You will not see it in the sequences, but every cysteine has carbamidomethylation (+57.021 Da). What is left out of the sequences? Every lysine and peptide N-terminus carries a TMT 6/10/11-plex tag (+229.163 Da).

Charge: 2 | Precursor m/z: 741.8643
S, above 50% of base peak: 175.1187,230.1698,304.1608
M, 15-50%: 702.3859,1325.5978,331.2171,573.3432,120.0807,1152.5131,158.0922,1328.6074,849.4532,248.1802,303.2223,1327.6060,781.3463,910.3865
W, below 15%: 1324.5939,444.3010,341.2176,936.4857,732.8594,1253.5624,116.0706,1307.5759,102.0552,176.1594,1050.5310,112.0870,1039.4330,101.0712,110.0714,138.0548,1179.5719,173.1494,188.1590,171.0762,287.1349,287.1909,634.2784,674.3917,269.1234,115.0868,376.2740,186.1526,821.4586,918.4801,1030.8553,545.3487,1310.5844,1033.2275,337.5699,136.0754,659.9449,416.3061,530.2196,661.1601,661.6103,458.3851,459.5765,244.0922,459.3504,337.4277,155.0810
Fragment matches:
102.0552: imm. E
112.0870: imm. R-NH3
120.0807: imm. F
158.0922: y1-NH3
175.1187: y1
230.1698: cleaved tag
244.0922: int. NE
287.1349: y2-NH3
303.2223: a1
304.1608: y2
331.2171: b1
416.3061: a2
444.3010: b2
530.2196: y4-NH3
545.3487: a3
573.3432: b3
634.2784: y5
674.3917: a4
702.3859: b4
732.8594: parent-H2O++
781.3463: y6
821.4586: a5
849.4532: b5
910.3865: y7
918.4801: b6-H2O
936.4857: b6
1039.4330: y8
1050.5310: b7
1152.5131: y9
1179.5719: b8
Likeliest peptide: TLEEFSNEER (99%)
Precursor mass error: -4.1 ppm; Share of listed intensity explained: 65%; Backbone bonds with an ion: 9 of 9; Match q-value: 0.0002; Observed mass: 1481.714 Da

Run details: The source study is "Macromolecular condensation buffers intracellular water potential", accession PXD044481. Origin (species): Mus musculus. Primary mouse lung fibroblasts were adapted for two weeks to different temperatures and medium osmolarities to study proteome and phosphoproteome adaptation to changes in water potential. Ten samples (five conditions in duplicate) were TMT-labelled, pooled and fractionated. Conditions of this sample: material: primary lung fibroblasts; tmt channels: control, hypoosmotic, hyperosmotic, low temperature, high temperature (duplicates) mixed in one run. Proteins were proteolysed with trypsin. These are HCD spectra acquired on Q Exactive.